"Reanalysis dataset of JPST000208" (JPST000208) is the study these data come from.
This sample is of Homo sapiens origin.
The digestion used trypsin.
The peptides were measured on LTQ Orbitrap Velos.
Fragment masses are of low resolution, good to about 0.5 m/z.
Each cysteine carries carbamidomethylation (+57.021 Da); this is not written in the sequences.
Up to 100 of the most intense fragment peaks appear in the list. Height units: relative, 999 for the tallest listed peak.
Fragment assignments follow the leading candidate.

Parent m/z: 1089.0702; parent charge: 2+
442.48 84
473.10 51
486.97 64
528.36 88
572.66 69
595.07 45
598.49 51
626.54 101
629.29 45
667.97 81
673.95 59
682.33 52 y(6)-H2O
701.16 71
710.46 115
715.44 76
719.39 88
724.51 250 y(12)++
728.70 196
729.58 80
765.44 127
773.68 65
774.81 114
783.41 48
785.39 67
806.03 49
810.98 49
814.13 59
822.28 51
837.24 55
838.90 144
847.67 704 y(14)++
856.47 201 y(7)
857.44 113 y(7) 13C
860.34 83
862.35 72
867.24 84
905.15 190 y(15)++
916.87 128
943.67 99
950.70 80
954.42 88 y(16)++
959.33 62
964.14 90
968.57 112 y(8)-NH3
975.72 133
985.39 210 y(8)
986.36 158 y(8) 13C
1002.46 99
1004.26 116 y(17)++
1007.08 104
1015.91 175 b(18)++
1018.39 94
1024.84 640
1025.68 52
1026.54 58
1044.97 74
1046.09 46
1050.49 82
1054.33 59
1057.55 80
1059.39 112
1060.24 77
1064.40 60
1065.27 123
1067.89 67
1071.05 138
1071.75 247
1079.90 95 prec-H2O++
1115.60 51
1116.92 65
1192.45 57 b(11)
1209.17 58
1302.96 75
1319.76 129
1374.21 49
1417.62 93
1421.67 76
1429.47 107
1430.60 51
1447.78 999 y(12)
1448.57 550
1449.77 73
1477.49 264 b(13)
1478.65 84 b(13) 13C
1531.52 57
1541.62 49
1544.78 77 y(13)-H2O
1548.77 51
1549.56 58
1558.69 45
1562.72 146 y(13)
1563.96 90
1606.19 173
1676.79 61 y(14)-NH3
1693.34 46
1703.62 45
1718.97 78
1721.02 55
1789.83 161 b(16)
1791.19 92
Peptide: GLVVDMDGFEEERKLAQLK
Reliability: 0.99
Other contenders: none
Molecular formula: C95H157N25O31S
Monoisotopic mass: 2176.1198 Da
Intensity explained: 37%
Cleavages seen: 11 of 18
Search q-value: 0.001
Source protein: Alanine--tRNA ligase, cytoplasmic (AARS1, P49588)
Location: 433-451
Taxon: Homo sapiens